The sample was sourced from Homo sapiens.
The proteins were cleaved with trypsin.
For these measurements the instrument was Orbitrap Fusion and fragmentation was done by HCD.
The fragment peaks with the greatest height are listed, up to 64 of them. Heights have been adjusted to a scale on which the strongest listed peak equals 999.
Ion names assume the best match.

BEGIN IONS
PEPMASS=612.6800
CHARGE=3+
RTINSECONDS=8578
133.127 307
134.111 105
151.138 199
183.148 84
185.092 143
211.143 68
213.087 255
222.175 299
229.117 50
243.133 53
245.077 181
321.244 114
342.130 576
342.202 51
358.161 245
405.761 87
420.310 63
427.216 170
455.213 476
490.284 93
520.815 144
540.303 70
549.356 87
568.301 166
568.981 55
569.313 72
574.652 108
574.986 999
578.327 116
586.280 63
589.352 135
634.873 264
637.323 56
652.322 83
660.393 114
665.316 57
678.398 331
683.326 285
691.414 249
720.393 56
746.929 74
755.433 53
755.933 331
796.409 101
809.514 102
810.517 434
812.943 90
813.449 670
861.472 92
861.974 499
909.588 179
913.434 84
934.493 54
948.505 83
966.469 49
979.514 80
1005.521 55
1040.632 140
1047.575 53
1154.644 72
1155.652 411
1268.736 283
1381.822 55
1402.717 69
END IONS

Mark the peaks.
151.138 [y1 +K[Label:2H(4)]], 222.175 [y2 +A], 321.244 [y3 +V], 420.310 [y4 +V], 549.356 [y5 +E], 678.398 [y6 +E], 810.517 [y7 +K[Label:2H(4)]], 405.761 [y7^2+], 909.588 [y8 +V], 1040.632 [y9 +M], 520.815 [y9^2+], 1155.652 [y10 +D], 578.327 [y10^2+], 1268.736 [y11 +I], 634.873 [y11^2+], 1381.822 [y12 +I], 691.414 [y12^2+], 755.933 [y13^2+ +E], 813.449 [y14^2+ +D], 861.974 [y15^2+ +P], 574.986 [y15^3+], 211.143 [b2 +IP], 455.213 [b4 +DE], 568.301 [b5 +I], 796.409 [b7 +ID], 133.127 [y1-H2O], 134.111 [y1-NH3], 660.393 [y6-H2O], 746.929 [y13-H2O^2+], 183.148 [a2], 427.216 [a4], 540.303 [a5], 185.092 [internal PD-CO], 213.087 [internal PD], 229.117 [internal ID], 243.133 [internal EI], 245.077 [internal DE], 342.130 [internal PDE], 342.202 [internal IID], 358.161 [internal DEI], 490.284 [internal VK[Label:2H(4)]EE], 683.326 [internal PDEIID]

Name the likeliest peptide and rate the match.
IPDEIIDMVK[Label:2H(4)]EEVVAK[Label:2H(4)] [very high]